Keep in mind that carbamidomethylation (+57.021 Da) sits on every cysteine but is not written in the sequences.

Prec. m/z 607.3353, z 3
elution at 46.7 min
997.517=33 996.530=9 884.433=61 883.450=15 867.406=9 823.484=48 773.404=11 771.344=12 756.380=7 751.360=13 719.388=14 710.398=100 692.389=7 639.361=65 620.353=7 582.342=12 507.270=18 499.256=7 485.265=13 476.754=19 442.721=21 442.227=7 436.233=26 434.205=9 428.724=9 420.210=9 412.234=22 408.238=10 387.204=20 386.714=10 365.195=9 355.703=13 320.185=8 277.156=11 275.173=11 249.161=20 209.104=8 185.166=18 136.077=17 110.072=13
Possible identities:
1. LYLHN(deam)NQLLAGGLHAGK (70%)
2. LYLHNN(deam)QLLAGGLHAGK (20%)
3. LYLHNNQ(deam)LLAGGLHAGK (5%)
Protein match: Interleukin-36 receptor antagonist protein (IL36RN, Q9UBH0) | Organism: Homo sapiens | Neutral mass: 1818.984 Da
Fragment annotation, taking the likeliest candidate: imm H = 110.07 | imm Y = 136.08 | int HA = 209.10 | a2 = 249.16 | y3 = 275.17 | b2 = 277.16 | y7^2 = 320.19 | y8^2 = 355.70 | int GGLH = 365.20 | y4 = 412.23 | b7-NH3^2 = 434.21 | b7^2 = 442.72 | y6 = 582.34 | y7 = 639.36 | y8 = 710.40 | b6 = 756.38 | y9 = 823.48 | b7-NH3 = 867.41 | b7 = 884.43 | b8 = 997.52

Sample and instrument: This one is from Homo sapiens. Fragmentation used: HCD.